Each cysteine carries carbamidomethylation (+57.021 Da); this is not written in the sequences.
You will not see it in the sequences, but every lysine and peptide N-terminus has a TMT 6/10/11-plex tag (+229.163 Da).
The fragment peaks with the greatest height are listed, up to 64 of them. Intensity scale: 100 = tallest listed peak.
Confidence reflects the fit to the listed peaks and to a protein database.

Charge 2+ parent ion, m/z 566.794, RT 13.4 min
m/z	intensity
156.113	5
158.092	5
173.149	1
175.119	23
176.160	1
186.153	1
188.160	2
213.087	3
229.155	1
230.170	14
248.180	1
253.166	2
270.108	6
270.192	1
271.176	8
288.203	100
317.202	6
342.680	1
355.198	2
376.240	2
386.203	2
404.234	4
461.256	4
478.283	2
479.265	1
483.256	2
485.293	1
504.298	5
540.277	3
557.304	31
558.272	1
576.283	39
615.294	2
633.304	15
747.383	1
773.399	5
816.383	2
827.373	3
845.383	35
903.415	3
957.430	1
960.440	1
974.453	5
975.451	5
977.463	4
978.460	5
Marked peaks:
y1 +R: 175.119
y2 +L: 288.203
y5 +GPD: 557.304
y8 +SGD: 816.383
b1 +S: 317.202
b2 +S: 404.234
b3 +G: 461.256
b4 +D: 576.283
b5 +G: 633.304
b7 +PD: 845.383
y1-NH3: 158.092
y2-H2O: 270.192
y2-NH3: 271.176
y3-NH3: 386.203
y4-NH3: 483.256
y5-NH3: 540.277
b5-H2O: 615.294
b7-H2O: 827.373
a2: 376.240
internal PD: 213.087
internal DGP: 270.108
tag ion: 230.170
Sequence: SSGDGPDLR
Match confidence: 99%
Modified residues: only the fixed ones
Theoretical neutral mass: 1131.5723 Da
Intensity explained: 84%
Cleavages seen: 7 of 8
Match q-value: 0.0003
Precursor neutral mass: 1131.573 Da
Stretches of unproven order: P6-D7

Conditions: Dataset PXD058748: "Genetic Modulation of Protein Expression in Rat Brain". The sample under study is from Rattus norvegicus. Recorded for this sample: material: whole brain. The sample was digested using trypsin. Which instrument and fragmentation? Orbitrap Fusion and HCD.